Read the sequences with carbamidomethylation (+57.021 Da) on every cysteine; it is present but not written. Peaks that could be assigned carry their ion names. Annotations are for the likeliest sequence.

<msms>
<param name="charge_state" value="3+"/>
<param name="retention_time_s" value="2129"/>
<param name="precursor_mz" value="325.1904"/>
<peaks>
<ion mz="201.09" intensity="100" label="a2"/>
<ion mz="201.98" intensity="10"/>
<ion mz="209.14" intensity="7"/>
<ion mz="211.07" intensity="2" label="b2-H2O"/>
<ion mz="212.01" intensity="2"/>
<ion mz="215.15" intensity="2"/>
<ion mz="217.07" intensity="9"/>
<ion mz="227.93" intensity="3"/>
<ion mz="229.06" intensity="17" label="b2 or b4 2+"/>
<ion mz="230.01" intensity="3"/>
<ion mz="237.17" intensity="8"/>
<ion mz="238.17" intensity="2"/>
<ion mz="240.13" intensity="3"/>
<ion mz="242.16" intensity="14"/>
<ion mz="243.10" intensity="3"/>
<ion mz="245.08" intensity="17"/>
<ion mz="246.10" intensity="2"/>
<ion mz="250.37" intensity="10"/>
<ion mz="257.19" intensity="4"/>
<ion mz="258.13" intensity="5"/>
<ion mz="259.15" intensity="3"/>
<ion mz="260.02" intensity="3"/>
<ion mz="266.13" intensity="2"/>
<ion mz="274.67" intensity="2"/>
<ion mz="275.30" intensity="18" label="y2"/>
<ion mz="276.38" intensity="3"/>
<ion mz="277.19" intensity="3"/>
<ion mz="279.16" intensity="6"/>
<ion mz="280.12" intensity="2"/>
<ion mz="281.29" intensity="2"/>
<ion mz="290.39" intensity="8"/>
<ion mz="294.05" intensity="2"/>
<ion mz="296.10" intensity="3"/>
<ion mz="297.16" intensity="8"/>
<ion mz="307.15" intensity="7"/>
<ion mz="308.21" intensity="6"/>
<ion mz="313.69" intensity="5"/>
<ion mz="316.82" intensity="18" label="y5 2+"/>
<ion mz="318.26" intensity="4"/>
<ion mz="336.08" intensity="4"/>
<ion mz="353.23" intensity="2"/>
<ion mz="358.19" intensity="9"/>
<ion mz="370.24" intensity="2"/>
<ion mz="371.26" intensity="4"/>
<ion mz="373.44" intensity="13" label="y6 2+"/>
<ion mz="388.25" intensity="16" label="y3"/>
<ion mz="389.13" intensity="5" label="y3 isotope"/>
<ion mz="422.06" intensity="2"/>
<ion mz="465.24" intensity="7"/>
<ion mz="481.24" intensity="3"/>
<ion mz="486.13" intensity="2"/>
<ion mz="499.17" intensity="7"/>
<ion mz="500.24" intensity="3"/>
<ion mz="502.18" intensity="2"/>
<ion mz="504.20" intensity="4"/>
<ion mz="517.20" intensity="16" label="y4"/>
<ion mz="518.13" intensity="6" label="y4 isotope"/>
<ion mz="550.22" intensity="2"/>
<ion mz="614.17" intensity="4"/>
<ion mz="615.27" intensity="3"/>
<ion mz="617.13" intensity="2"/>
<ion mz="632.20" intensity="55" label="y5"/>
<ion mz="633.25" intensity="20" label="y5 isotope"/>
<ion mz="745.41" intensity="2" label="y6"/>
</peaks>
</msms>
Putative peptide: DLIDELKK
Reliability: 98%
Could also be: -
Theoretical neutral mass: 972.5492 Da | Precursor error: +0.2 ppm | Intensity explained: 55% | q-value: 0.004 | From protein: ESX secretion system protein YueB (yueB, O32101) | Protein positions: 213-220 | Species: Bacillus subtilis

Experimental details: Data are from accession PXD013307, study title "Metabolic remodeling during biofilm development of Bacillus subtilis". Sampled organism(s): Bacillus subtilis subsp. subtilis NCIB 3610 = ATCC 6051 = DSM 10. The sample: strain: NCIB 3610; material: pellicle biofilm cells; time: 32 h. The protein sample was treated with trypsin for digestion. MS/MS fragmentation: HCD. Fragment masses are of low resolution, good to about 0.5 m/z.